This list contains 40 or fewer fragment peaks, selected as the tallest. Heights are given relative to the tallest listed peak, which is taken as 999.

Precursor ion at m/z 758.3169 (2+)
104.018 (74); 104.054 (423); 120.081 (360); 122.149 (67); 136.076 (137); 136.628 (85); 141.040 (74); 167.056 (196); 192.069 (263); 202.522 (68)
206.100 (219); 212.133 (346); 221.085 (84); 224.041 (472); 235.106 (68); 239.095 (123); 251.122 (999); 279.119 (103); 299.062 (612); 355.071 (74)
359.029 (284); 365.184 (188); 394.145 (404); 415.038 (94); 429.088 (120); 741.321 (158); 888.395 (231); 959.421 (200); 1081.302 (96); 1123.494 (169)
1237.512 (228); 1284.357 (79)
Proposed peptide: MFDYAFDNFSMK
Chance of being right: 99%
Monoisotopic mass: 1514.6210 Da
Bonds covered: 6 of 11
Order not shown by the fragments: M1-F2, D7-F9, S10-K12
Annotation:
| m/z | ion |
|---|---|
| 365.18 | y3 |
| 741.32 | y6 |
| 888.40 | y7 |
| 959.42 | y8 |
| 1237.51 | y10 |
| 279.12 | b2 |
| 394.15 | b3 |
| 251.12 | a2 |
| 235.11 | int YA |
| 104.05 | immonium M |
| 120.08 | immonium F |
| 136.08 | immonium Y |

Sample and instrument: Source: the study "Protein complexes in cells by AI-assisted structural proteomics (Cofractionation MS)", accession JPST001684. Sample from Bacillus subtilis subsp. subtilis str. 168. Sample conditions: strain: 168. The digesting enzyme was trypsin. Tandem mass spectra were obtained on Q Exactive.